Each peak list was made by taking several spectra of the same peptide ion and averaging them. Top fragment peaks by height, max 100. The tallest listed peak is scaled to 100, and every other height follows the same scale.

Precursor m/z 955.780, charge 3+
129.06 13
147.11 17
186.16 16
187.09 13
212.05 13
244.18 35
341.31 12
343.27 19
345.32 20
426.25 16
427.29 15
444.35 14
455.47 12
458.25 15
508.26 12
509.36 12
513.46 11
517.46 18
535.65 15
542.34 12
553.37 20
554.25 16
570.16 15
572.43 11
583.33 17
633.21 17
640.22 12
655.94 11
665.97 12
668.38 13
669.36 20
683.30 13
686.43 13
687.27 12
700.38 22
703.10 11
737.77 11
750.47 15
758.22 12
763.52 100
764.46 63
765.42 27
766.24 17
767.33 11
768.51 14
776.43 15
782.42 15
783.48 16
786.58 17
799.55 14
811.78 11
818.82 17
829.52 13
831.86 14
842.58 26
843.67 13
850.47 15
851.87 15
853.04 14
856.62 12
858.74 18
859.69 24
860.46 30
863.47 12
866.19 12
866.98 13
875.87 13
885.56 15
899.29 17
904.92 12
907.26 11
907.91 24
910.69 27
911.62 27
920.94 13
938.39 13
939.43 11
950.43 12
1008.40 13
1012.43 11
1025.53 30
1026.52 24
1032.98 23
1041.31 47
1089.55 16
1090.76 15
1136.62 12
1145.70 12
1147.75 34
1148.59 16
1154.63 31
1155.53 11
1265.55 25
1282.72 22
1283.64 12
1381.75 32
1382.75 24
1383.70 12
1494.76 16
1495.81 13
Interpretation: VDQTQNVSGQNAEIVQEN(+0.98)NNEAHTPK
Confidence: weak, 60%
Next best: VDQTQNVSGQNAEIVQENNN(+0.98)EAHTPK - very weak, 20%; VDQTQNVSGQNAEIVQENN(+0.98)NEAHTPK - very weak, 15%
Annotated peaks for the leading candidate:
y1 147.11
y2 244.18
b3 343.27
y3 345.32
b4-H2O 426.25
b4 444.35
y9++ 513.46
y5 553.37
b5 572.43
b6-H2O 668.38
b6-NH3 669.36
b6 686.43
b16++ 856.62
y8 910.69
b17++ 920.94
y9 1025.53
y9 isotope 1026.52
y19++ 1041.31
y10-H2O 1136.62
y21++ 1147.75
y10 1154.63
y10 isotope 1155.53
y11 1282.72
y11 isotope 1283.64
y12 1381.75
y12 isotope 1382.75
y13 1494.76
y13 isotope 1495.81

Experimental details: This sample is of Zea mays origin. Precursor fragmentation: HCD. Fragments were measured at unit resolution, so match them within 0.5 m/z.